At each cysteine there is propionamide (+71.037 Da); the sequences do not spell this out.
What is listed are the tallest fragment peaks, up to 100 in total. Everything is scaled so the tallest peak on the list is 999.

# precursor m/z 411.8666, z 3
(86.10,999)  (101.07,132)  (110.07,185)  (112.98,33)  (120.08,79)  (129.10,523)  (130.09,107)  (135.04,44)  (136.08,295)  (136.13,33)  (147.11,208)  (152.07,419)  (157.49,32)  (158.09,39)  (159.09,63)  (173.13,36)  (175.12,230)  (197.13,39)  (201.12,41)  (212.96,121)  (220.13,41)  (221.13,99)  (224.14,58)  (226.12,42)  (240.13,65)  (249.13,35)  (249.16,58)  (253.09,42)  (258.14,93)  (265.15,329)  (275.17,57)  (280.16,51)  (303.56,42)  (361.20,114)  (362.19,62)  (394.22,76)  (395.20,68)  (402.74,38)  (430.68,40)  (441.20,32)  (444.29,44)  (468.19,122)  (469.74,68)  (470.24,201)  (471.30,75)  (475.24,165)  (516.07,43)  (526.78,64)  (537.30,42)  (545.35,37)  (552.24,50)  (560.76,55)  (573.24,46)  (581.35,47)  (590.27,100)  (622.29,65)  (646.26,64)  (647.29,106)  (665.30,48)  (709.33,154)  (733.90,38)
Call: IKEDTGDNWR (0.99)
PTMs: none; Formula: C52H80N16O19; Calculated mass: 1232.5786 Da; Precursor mass error: -0.5 ppm; Share of listed intensity explained: 29%; Backbone bonds with an ion: 6 of 9; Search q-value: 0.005; From protein: Hook microtubule tethering protein 1 (HOOK1, E1BAT1); Residues: 63-72; Measured neutral mass: 1232.578 Da; Order not shown by the fragments: K2-T5
Peak identities:
m/z 86.10: imm. L/I
m/z 158.09: y1-NH3
m/z 159.09: imm. W
m/z 175.12: y1
m/z 361.20: y2
m/z 475.24: y3
m/z 552.24: y9-NH3++
m/z 560.76: y9++
m/z 573.24: y4-NH3
m/z 590.27: y4
m/z 647.29: y5

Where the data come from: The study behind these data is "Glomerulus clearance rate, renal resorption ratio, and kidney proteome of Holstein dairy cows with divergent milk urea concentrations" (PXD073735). The specimen is from Bos taurus. The sample: strain: German Holstein; material: kidney cortex and medulla; medium: total mixed ration, 15% crude protein. enzyme=trypsin. Source instrument: Q Exactive HF.